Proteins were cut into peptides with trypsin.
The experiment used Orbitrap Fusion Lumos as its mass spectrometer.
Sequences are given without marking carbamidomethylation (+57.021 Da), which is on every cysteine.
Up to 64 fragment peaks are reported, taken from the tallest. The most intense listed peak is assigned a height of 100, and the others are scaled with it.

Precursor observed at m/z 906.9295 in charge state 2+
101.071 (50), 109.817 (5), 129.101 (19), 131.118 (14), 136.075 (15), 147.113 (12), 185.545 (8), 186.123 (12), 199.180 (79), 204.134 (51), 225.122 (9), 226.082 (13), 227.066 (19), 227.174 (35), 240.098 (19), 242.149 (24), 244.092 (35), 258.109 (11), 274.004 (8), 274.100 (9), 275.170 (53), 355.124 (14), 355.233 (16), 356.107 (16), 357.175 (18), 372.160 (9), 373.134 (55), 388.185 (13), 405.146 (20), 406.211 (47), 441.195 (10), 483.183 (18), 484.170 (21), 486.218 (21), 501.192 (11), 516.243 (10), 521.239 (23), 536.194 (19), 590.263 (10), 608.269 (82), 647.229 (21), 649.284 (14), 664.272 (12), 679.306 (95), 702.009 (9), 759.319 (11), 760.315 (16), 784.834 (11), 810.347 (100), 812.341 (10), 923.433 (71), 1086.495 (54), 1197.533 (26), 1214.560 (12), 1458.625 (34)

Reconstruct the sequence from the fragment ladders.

The precursor's neutral mass is 1811.844 Da, given m/z 906.9295 and charge 2+.

In the y series, reading runs from the C-terminus and begins at water plus a proton (19.018):
y1 147.113: +128.095 = K
y2 204.134: +57.021 = G
y3 275.170: +71.036 = A
y4 406.211: +131.041 = M
y5 521.239: +115.028 = D
y6 608.269: +87.030 = S
y7 679.306: +71.037 = A
y8 810.347: +131.041 = M
y9 923.433: +113.086 = L/I
y10 1086.495: +163.062 = Y
y11 1214.560: +128.065 = Q
y13 1458.625: +244.065 = a gap that fits D + E (order open)
From the last y ion to the whole peptide (MH+): 354.23 = an unread stretch

b series from the N-terminal end, starting value H+ (1.007):
b2 227.174: +226.167 = possibly L/I + L/I
b3 355.233: +128.059 = Q

From these steps alone: <226.167>Q<244.065>QYLMASDMAGK. Any L could be I.

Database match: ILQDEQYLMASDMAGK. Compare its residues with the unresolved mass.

- IL: calculated 226.168, observed 226.167
- DE: calculated 244.070, observed 244.065
Its calculated mass is 1811.843 Da, and the precursor gives 1811.844.

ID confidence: secure
What each peak is:
* 101.071 = imm Q
* 129.101 = y1-H2O
* 136.075 = imm Y
* 147.113 = y1
* 186.123 = y2-H2O
* 199.180 = a2
* 204.134 = y2
* 227.174 = b2
* 240.098 = int(EQ-H2O)
* 242.149 = int(LQ)
* 244.092 = int(QD)
* 258.109 = int(EQ)
* 275.170 = y3
* 355.124 = int(QDE-H2O)
* 355.233 = b3
* 357.175 = int(LQD)
* 373.134 = int(QDE)
* 405.146 = int(MASD)
* 406.211 = y4
* 486.218 = int(LQDE)
* 501.192 = int(QDEQ)
* 521.239 = y5
* 536.194 = int(DEQY)
* 590.263 = y6-H2O
* 608.269 = y6
* 679.306 = y7
* 784.834 = y14-H2O 2+
* 810.347 = y8
* 923.433 = y9
* 1086.495 = y10
* 1197.533 = y11-NH3
* 1214.560 = y11
* 1458.625 = y13